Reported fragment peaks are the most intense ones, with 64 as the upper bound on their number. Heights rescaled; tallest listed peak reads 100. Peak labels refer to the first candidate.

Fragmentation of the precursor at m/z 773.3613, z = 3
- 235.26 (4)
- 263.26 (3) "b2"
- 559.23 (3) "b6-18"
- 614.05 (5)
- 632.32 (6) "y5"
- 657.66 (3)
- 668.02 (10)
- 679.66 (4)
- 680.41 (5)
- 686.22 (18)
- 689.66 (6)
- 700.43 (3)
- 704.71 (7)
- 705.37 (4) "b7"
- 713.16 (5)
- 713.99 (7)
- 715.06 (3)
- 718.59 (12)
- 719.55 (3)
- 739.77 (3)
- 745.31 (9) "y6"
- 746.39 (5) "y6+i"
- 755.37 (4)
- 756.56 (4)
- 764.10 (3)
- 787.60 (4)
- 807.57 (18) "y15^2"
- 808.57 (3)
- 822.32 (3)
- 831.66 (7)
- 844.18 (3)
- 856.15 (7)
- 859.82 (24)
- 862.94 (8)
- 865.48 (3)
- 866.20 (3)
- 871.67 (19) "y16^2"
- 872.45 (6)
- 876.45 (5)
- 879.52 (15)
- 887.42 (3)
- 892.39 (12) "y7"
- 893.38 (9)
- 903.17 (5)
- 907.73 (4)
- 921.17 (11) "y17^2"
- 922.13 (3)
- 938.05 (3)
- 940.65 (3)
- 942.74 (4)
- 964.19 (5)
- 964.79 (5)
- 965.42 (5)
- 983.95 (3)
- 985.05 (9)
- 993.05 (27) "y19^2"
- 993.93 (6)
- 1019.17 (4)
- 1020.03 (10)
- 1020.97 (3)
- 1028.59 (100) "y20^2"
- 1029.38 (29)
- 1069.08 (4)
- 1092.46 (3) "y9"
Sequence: YVAGSVQGQAGDASLFIQNHAY + a sodium ion in place of a proton (+21.982 Da) (site open)
Conf.: 0.90
Source protein: Fructose-bisphosphate aldolase (BEMITA_LOCUS3829, A0A9P0A1T8)
Position in protein: 343-364
Measured neutral mass: 2317.062 Da

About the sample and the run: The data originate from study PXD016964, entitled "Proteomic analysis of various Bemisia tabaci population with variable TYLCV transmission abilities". The biological source of the sample is Bemisia tabaci. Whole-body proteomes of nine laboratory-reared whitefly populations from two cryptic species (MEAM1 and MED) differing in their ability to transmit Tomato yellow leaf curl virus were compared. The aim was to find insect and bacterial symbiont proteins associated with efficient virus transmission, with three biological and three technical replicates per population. Proteolytic enzyme: trypsin. The mass spectrometer was LTQ Orbitrap Velos. Fragment masses are of low resolution, good to about 0.5 m/z.